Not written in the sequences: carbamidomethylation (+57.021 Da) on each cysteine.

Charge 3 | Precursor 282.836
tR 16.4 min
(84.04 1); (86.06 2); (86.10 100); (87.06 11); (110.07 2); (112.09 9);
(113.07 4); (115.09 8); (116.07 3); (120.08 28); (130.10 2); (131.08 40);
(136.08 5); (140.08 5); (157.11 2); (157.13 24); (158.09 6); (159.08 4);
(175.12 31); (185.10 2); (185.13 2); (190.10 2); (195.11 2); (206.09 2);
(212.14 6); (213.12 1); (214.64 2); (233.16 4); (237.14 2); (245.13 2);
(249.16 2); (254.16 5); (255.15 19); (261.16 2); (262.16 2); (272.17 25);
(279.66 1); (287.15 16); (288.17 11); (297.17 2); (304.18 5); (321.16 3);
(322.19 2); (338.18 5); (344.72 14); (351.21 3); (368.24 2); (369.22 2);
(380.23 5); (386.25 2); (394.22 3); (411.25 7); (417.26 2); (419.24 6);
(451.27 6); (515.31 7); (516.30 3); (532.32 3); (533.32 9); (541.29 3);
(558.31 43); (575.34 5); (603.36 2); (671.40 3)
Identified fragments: 175.12: y1+; 272.17: y2+; 214.64: y3++; 344.72: y5++; 380.23: y6++; 159.08: b2+; 157.11: y1-H2O+; 158.09: y1-NH3+; 254.16: y2-H2O+; 255.15: y2-NH3+; 411.25: y3-NH3+; 671.40: y5-NH3+; 131.08: a2+; 157.13: internal AI-CO; 185.13: internal AI; 233.16: internal IF-CO; 261.16: internal IF; 304.18: internal FR; 417.26: internal IFR; 86.10: Imm-L/I; 112.09: Imm-R-NH3; 120.08: Imm-F
Matches:
  SAIFRPR (confident)
Chemical formula: C38H63N13O9; Share of listed intensity explained: 63%; Cleavages seen: 5 of 6; Precursor neutral mass: 845.486 Da; Order taken from the database: I3-F4

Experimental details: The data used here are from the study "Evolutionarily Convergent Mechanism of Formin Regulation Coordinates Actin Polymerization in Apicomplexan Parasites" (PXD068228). Species of origin: Toxoplasma gondii ME49. Sample details: strain: ME49; extract: in-gel tryptic digest. The sample was digested using trypsin. Acquisition was done on Orbitrap Eclipse.